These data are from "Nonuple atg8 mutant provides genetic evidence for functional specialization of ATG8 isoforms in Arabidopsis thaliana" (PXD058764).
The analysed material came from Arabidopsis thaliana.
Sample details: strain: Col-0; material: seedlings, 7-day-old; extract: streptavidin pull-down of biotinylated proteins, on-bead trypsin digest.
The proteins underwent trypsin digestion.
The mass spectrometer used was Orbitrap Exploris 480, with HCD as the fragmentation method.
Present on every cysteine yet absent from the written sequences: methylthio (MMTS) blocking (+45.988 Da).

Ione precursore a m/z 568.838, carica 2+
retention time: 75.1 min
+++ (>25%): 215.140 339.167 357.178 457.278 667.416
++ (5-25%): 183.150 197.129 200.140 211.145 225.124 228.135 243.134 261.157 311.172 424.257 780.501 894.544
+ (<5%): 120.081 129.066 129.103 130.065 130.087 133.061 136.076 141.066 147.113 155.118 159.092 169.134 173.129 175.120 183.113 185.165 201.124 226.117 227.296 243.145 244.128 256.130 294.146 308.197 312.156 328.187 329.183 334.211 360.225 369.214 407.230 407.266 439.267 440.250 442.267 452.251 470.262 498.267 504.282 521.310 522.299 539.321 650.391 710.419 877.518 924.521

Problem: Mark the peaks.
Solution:
147.113: y1
261.157: y2
360.225: y3
457.278: y4
667.416: y6
334.211: y6++
780.501: y7
894.544: y8
243.134: b2
357.178: b3
470.262: b4
129.103: y1-H2O
130.087: y1-NH3
243.145: y2-H2O
244.128: y2-NH3
439.267: y4-H2O
440.250: y4-NH3
650.391: y6-NH3
877.518: y8-NH3
225.124: b2-H2O
339.167: b3-H2O
452.251: b4-H2O
215.140: a2
329.183: a3
442.267: a4
169.134: int(PV-CO)
183.150: int(IP-CO)
197.129: int(PV)
200.140: int(LN-CO)
211.145: int(IP)
228.135: int(LN)
308.197: int(PIP)
311.172: int(PVN)
407.266: int(PIPV)
424.257: int(IPVN)
521.310: int(PIPVN)

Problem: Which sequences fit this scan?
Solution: ELNIPIPVNK
Confidence: 99%
Other contenders: nothing close

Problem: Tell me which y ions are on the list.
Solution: y1, y2, y3, y4, y6, y7 and y8.

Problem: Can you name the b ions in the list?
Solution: b2, b3 and b4.

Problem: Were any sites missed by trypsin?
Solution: No missed cleavages.

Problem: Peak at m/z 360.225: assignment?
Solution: Ion: y3. m/z: 360.225. Corresponds to the last 3 residues (VNK), charge 1+.